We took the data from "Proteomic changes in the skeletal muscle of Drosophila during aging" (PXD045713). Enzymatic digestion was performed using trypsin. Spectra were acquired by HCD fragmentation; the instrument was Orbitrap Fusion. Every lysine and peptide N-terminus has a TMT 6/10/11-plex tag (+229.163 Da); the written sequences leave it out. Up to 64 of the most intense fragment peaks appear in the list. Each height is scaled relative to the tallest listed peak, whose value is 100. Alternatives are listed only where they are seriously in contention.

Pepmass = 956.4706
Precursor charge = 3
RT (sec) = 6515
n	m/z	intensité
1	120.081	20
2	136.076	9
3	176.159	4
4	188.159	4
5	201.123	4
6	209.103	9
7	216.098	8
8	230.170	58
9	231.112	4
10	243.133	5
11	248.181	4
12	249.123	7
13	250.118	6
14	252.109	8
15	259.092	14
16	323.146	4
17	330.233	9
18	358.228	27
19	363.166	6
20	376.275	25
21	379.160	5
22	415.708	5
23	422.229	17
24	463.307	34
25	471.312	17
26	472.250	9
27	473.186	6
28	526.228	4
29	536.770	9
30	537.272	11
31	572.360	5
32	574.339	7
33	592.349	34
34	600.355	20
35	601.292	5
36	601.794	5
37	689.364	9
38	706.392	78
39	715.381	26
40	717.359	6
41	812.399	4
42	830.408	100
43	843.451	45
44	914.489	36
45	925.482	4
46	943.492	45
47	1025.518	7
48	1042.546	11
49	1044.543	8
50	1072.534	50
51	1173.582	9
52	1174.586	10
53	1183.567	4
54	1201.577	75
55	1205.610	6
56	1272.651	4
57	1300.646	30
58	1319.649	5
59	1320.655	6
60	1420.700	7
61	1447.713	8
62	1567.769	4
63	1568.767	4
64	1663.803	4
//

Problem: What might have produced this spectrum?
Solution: QLEDDLEEVFTNYQAHNESK [99%]

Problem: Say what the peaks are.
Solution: b5 (830.408) | y4 (706.392) | b8 (1201.577) | tag ion (230.170) | b7 (1072.534) | b6 (943.492) | y5 (843.451) | y6 (914.489) | y3 (592.349) | y2 (463.307) | b9 (1300.646) | b1 (358.228) | b4 (715.381) | y1 (376.275) | imm F (120.081) | b3 (600.355) | b2 (471.312) | y5^2+ (422.229) | int(EE) (259.092) | y7 (1042.546) | a8 isotope (1174.586) | imm Y (136.076) | a1 (330.233) | a8 (1173.582) | int(AH) (209.103) | y4-NH3 (689.364) | b10 (1447.713) | int(TN) (216.098) | a7 (1044.543) | int(HN) (252.109) | y3-H2O (574.339) | y7-NH3 (1025.518) | int(FT) (249.123) | y10 (1420.700) | int(LEDD) (473.186) | y9 isotope (1320.655) | y8 (1205.610) | int(FTN) (363.166) | a3 (572.360) | y9 (1319.649) | int(TNY) (379.160) | int(LE) (243.133) | int(AHN) (323.146) | y11 isotope (1568.767) | b8-H2O (1183.567) | a9 (1272.651) | y11 (1567.769) | int(FT-H2O) (231.112) | b6-H2O (925.482) | int(FTNY) (526.228) | b5-H2O (812.399)